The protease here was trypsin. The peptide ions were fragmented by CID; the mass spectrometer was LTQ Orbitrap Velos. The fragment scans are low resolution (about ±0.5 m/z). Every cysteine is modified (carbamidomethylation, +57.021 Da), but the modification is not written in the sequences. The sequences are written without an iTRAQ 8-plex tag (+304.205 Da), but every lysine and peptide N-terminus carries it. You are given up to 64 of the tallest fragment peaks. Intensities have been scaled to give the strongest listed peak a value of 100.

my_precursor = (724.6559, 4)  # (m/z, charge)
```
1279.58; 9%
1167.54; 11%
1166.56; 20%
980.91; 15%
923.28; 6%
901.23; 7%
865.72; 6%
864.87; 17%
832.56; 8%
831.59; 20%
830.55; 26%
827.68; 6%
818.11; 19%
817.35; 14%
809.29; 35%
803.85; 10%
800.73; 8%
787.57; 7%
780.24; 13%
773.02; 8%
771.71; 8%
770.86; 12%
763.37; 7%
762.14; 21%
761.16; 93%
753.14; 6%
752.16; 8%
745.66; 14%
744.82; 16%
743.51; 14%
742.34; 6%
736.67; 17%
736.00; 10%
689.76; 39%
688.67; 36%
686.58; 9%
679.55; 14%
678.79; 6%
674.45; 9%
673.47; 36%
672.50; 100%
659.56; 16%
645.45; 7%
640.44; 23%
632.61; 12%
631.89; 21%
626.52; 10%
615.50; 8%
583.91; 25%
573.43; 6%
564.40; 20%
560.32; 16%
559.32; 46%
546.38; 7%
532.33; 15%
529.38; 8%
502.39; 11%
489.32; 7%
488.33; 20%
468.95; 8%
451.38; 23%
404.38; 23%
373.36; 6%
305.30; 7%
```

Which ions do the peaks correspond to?
373.36 is y3 | 488.33 is y4 | 559.32 is y5 | 672.50 is y6 | 743.51 is y7 | 830.55 is y8 | 631.89 is y9^2 | 688.67 is y10^2 | 809.29 is y12^2 | 923.28 is y14^2 | 980.91 is y15^2 | 404.38 is b1 | 532.33 is b2 | 1166.56 is b7 | 1279.58 is b8 | 761.16 is b10^2 | 817.35 is b11^2 | 736.00 is y11-H2O^2 | 752.16 is b10-H2O^2 | 679.55 is b3 or y10-H2O^2 | 489.32 is y4 isotope | 560.32 is y5 isotope | 673.47 is y6 isotope | 1167.54 is b7 isotope

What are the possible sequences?
VQM(ox)QEDDIQLLKSALADVVR (prob. 99%)